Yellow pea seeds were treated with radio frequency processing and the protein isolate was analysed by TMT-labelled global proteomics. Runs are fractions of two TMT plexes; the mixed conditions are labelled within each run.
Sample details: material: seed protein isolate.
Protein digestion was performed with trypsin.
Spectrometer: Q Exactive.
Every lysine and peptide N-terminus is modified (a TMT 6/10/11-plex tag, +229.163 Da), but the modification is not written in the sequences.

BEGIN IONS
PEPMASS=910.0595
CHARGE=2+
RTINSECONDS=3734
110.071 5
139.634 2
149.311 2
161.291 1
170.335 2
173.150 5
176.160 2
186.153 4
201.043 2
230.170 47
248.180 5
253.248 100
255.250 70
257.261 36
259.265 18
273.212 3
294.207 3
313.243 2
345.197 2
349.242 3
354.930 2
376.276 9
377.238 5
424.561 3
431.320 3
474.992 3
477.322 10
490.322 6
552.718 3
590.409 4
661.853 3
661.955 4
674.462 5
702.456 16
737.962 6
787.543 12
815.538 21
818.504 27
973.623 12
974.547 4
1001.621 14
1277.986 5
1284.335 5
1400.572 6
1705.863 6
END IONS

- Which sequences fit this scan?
  DKLWPMLTK (almost certain, 99%)

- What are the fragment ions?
  - cleaved tag, 230.170
- b1+, 345.197
- y1+, 376.276
- y2+, 477.322
- y3+, 590.409
- a2+, 674.462
- b2+, 702.456
- y8++, 737.962
- a3+, 787.543
- b3+, 815.538
- y5+, 818.504
- a4+, 973.623
- b4+, 1001.621

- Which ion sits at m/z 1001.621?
  m/z 1001.621 is b4+: the first 4 residues (DKLW), charge 1+.